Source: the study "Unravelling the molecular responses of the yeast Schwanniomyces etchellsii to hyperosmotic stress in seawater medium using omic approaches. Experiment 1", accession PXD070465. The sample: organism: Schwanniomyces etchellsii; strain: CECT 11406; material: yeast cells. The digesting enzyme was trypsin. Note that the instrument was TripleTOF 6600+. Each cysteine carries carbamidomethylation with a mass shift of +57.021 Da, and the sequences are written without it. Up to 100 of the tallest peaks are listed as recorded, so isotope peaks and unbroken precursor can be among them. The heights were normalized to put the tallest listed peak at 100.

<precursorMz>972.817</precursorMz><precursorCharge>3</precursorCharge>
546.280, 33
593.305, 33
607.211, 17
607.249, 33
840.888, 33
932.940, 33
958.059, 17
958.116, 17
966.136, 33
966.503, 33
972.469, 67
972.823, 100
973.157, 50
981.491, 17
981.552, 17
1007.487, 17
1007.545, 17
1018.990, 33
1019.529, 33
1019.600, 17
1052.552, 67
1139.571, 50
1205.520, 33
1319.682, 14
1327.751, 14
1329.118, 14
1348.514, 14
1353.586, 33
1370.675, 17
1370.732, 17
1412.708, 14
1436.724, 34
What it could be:
  TCHAHPTLSEAFKEAALATFDKPINF | probable
Modified residues: only the fixed ones | Formula: C132H198N34O39S | Observed mass: 2915.429 Da | Residues the ladder does not order: T1-H5, P6-A11, F12-K13, E14-A15, A16-L17, F20-F26
Identified fragments:
  607.249 b5
  840.888 b15^2+
  932.940 b17^2+
  981.491 y8
  1018.990 b19^2+
  1052.552 y9
  1205.520 b11
  1319.682 y24-NH3^2+
  1436.724 y13